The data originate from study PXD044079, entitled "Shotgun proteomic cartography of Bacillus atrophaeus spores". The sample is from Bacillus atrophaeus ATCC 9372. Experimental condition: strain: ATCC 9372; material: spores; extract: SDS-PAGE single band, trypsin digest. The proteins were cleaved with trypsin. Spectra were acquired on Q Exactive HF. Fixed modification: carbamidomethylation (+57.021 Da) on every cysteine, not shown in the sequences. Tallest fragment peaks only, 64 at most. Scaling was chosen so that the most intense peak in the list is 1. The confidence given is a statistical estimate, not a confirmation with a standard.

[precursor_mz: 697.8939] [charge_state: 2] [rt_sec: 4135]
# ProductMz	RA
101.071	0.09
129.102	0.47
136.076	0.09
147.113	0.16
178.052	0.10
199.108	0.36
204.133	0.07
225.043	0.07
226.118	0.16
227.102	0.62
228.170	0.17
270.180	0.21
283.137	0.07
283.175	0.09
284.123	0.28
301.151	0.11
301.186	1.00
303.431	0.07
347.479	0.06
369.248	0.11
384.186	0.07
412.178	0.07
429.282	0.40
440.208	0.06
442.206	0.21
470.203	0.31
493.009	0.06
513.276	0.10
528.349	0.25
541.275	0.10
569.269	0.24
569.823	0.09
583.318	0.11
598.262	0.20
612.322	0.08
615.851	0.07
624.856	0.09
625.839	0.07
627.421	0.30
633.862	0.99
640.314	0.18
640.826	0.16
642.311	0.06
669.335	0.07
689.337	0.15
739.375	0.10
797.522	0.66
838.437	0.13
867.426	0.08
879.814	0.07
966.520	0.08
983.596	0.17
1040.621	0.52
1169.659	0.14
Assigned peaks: 147.11 [y1 +K]; 204.13 [y2 +G]; 301.19 [y3 +P]; 429.28 [y4 +K]; 528.35 [y5 +V]; 627.42 [y6 +V]; 797.52 [y8 +VA]; 983.60 [y9 +W]; 1040.62 [y10 +G]; 1169.66 [y11 +E]; 633.86 [y12^2+ +P]; 226.12 [b3 +GAP]; 412.18 [b5 +EG]; 598.26 [b6 +W]; 867.43 [b9 +VAV]; 129.10 [y1-H2O]; 283.18 [y3-H2O]; 624.86 [y12-H2O^2+]; 101.07 [a2]; 384.19 [a5]; 199.11 [int(PE-CO)]; 227.10 [int(PE)]; 228.17 [int(VK)]; 270.18 [int(VAV)]; 284.12 [int(PEG)]; 369.25 [int(VAVV)]; 470.20 [int(PEGW)]; 569.27 [int(PEGWV)]
Proposed peptides:
1) GAPEGWVAVVKPGK: 99%
Chemical formula: C65H103N17O17
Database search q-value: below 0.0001
Protein: Large ribosomal subunit protein uL16 (rplP, A0ABN3ZGY1)
Protein positions: 88-101
Species: Bacillus atrophaeus
Precursor neutral mass: 1393.773 Da
Residues the ladder does not order: G1-A2, V7-A8